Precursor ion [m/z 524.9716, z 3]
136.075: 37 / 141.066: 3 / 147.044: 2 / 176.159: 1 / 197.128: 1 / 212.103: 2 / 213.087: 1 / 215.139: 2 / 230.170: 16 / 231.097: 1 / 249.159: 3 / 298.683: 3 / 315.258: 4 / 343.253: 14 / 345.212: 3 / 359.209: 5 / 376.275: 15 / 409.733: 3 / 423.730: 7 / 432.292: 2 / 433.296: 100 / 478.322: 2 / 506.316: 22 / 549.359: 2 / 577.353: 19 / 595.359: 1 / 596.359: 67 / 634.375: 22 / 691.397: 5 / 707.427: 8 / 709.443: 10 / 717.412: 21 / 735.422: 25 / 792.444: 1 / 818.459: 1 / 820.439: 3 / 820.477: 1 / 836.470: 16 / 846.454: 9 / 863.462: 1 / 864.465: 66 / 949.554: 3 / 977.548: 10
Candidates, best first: {"(tmt)-LYAGTELYGK(tmt)": "99%"}
Modified residues: a TMT 6/10/11-plex tag on the N-terminus and a TMT 6/10/11-plex tag on K10; Chemical formula: C68[13C]8H119N13[15N]2O20; Calculated mass: 1571.8965 Da; Backbone bonds with an ion: 9 of 9; Species: Drosophila melanogaster; Precursor neutral mass: 1571.893 Da; Order taken from the database: none
Annotation:
376.275	y1
433.296	y2
596.359	y3
298.683	y3^2
709.443	y4
343.253	b1
506.316	b2
577.353	b3
634.375	b4
735.422	b5
864.465	b6
977.548	b7
820.477	y5-18
717.412	b5-18
846.454	b6-18
315.258	a1
478.322	a2
549.359	a3
707.427	a5
836.470	a6
949.554	a7
213.087	internal-TE-18
231.097	internal-TE
136.075	immonium Y
230.170	cleaved tag

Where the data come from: In terms of species, the sample is from Drosophila melanogaster. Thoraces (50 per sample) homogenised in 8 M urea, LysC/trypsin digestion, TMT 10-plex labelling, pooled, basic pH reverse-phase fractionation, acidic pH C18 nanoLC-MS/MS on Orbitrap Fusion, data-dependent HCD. Experimental condition: run type: fraction series; strain: w1118; material: thorax (skeletal muscle), male; mixed conditions: age 1 week and 8 weeks; fraction: 3. The proteins were cleaved with trypsin. Fragmentation: HCD; instrument: Orbitrap Fusion.